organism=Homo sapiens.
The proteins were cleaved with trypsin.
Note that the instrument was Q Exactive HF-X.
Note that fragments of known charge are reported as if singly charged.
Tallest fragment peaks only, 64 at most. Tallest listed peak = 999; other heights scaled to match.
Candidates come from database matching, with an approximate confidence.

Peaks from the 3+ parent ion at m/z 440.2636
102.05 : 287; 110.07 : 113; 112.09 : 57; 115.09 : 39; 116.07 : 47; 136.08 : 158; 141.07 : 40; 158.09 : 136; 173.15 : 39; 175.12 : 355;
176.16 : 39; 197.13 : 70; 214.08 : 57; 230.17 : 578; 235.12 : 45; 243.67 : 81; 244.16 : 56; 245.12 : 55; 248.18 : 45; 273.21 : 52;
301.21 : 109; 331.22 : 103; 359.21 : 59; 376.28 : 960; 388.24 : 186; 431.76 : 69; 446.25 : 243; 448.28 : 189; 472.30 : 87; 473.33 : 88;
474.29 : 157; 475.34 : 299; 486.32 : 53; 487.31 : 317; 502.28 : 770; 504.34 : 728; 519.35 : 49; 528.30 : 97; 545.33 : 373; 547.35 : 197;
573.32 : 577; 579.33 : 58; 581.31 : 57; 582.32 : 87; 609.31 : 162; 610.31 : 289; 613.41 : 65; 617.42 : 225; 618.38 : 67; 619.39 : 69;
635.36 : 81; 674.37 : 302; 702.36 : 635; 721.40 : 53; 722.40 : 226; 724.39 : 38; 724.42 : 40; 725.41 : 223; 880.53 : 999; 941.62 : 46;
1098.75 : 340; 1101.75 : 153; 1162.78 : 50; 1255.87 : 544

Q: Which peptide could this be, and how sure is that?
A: [+229.1629]-TGNAEIQK[+229.1629] (almost certain)

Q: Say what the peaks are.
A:
102.05 imm E
230.17 whole tag
244.16 y2-17^2
331.22 b1
376.28 y1
388.24 b2
474.29 a3
486.32 y2-18
487.31 y2-17
502.28 b3
504.34 y2
545.33 a4
573.32 b4
617.42 y3
674.37 a5
702.36 b5

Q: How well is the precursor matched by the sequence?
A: Theory gives m/z 440.2625; the error is then +2.4 ppm.

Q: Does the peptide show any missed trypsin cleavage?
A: No missed sites.